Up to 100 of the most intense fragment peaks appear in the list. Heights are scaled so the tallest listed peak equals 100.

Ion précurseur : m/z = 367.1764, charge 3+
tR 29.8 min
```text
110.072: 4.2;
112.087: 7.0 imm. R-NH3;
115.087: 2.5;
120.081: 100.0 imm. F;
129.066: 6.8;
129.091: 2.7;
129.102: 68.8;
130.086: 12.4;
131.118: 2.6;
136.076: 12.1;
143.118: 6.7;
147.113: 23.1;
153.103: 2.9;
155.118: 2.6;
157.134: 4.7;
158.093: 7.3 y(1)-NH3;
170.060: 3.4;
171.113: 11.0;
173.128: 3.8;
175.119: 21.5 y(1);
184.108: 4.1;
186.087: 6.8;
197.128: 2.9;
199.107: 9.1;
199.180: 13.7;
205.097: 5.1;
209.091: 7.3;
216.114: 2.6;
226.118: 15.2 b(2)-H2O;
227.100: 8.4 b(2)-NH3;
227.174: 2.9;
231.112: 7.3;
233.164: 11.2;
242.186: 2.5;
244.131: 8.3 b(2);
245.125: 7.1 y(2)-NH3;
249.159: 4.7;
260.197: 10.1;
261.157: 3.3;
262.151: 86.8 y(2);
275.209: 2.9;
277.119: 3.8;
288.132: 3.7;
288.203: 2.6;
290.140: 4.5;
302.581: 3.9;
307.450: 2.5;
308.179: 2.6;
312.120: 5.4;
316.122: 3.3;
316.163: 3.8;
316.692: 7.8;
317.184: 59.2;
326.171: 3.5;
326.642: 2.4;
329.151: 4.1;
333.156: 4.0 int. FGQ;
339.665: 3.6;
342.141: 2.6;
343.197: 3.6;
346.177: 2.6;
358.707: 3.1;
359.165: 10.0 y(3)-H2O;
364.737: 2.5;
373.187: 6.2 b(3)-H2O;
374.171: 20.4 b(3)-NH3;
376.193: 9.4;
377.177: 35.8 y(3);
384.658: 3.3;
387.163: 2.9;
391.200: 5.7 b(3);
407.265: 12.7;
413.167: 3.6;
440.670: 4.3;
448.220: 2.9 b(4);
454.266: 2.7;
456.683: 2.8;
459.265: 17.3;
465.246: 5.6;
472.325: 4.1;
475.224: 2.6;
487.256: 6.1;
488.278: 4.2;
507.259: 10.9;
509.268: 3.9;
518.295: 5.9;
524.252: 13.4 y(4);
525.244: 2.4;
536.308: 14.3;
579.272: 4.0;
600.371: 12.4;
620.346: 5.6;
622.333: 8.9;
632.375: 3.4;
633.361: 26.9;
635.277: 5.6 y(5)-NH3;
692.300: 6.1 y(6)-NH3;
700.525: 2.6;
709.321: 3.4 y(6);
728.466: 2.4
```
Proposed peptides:
* DKFGQFDSR, 0.98
Theoretical neutral mass: 1098.5094 Da
Backbone bonds with an ion: 7 of 8
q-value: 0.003
Protein: Histone H2A.V (GEV33_007391, A0A8J6HIE2)
Residues: 1290-1298
Protein's organism: Tenebrio molitor
Precursor neutral mass: 1098.507 Da
Stretches of unproven order: D1-K2

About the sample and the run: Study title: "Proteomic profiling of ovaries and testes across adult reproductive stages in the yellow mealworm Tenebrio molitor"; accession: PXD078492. Biological source: Tenebrio molitor. Sample conditions: material: ovary; time: 1 days post-eclosion. Protein digestion was performed with trypsin. How were the spectra acquired? On Q Exactive HF, using HCD.